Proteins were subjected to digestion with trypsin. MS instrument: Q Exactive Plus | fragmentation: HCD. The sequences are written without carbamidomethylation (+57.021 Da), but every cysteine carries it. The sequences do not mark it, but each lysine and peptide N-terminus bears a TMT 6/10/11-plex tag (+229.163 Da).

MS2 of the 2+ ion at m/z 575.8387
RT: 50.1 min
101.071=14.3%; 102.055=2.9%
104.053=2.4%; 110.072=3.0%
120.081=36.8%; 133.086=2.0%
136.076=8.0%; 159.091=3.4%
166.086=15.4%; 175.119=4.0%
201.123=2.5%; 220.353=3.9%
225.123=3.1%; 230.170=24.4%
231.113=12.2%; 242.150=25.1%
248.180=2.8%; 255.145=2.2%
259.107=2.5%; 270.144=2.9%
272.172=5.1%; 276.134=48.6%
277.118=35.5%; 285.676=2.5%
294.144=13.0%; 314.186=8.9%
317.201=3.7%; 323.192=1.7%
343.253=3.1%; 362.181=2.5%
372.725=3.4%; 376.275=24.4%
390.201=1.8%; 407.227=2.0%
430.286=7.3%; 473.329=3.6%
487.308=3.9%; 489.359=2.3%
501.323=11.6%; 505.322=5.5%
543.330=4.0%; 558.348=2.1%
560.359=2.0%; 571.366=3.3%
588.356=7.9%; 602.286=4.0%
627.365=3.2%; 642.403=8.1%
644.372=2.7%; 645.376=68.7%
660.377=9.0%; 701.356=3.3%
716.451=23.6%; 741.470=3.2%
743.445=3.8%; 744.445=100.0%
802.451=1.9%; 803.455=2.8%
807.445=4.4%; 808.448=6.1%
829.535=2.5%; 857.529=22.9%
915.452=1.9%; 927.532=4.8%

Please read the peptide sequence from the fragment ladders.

Precursor neutral mass is 1149.663 Da (m/z 575.8387, charge state 2+).

We read the y series from the C-terminus, starting from water plus a proton (19.018):
y1 166.086: +147.068 = F
y2 294.144: +128.058 = Q
y3 407.227: +113.083 = L/I
Step from the final y ion to the whole peptide (MH+): 743.44 = residues not identified by this step

From a start of one proton (1.007), the b ions read from the N-terminal end:
b1 317.201: +316.194 = S with the terminal +229.16
b2 430.286: +113.085 = L/I
b3 501.323: +71.037 = A
b4 588.356: +87.033 = S
b5 645.376: +57.020 = G
b6 744.445: +99.069 = V
b7 857.529: +113.084 = L/I
The last b ion falls 275.13 short of MH+ minus water, which corresponds to perhaps F + Q (order unknown)

Sequence matched: SLASGVIQF (theoretical mass 1149.660 Da). The masses do not tell L from I, so that choice is not read from the ladders.

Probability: 0.99
Marked peaks:
- 744.445: b6
- 645.376: b5
- 276.134: y2-18
- 120.081: immonium F
- 277.118: y2-17
- 242.150: internal IQ
- 230.170: intact tag
- 716.451: a6
- 857.529: b7
- 166.086: y1
- 101.071: immonium Q
- 294.144: y2
- 501.323: b3
- 588.356: b4
- 430.286: b2
- 317.201: b1
- 473.329: a3
- 627.365: b5-18
- 829.535: a7
- 407.227: y3
- 560.359: a4
- 390.201: y3-17